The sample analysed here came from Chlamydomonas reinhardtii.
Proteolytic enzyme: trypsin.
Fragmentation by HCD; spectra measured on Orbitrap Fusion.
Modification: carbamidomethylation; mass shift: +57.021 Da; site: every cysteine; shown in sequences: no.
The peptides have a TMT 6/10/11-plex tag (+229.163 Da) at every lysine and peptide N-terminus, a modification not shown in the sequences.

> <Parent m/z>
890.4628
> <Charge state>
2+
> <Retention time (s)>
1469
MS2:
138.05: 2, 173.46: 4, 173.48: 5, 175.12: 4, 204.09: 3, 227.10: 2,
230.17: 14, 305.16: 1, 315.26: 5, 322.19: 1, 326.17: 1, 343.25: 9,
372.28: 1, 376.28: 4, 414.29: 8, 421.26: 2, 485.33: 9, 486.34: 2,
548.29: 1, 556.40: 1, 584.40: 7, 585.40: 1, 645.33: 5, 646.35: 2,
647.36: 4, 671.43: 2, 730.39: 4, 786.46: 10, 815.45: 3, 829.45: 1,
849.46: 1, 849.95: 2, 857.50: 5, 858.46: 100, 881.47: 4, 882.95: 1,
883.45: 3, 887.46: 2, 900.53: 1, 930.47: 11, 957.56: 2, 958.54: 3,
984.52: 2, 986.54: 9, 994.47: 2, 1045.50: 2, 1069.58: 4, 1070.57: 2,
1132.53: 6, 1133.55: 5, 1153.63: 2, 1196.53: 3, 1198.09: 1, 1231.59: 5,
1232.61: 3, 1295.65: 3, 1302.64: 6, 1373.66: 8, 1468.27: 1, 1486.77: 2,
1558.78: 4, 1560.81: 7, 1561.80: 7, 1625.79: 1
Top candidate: LAAVSDAEM(ox)PEVFR
Reliability: secure
Runners-up: none found
Mods: oxidation on M9
Elemental formula: C75[13C]4H127N18[15N]O25S
Monoisotopic mass: 1778.9076 Da
Precursor mass error: +1.9 ppm
Explained intensity: 70%
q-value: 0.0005
Protein match: Ion transport domain-containing protein (CHLRE_09g390578v5, A0A2K3DE40)
Protein positions: 88-101
Species: Chlamydomonas reinhardtii
Measured neutral mass: 1778.911 Da
Peak labels: y1 175.12; y2 322.19; y3 421.26; y5 647.36; y8 994.47; y10 1196.53; b1 343.25; b2 414.29; b3 485.33; b4 584.40; b5 671.43; b6 786.46; b7 857.50; b8 986.54; y2-NH3 305.16; y6-CH4SO 730.39; y8-CH4SO 930.47; y9-CH4SO 1045.50; y10-CH4SO 1132.53; y12-CH4SO 1302.64; b9-CH4SO 1069.58; a1 315.26; a4 556.40; a8 958.54; parent-CH4SO²⁺ 858.46; parent-H2O²⁺ 881.47; internal-PEV 326.17; intact tag 230.17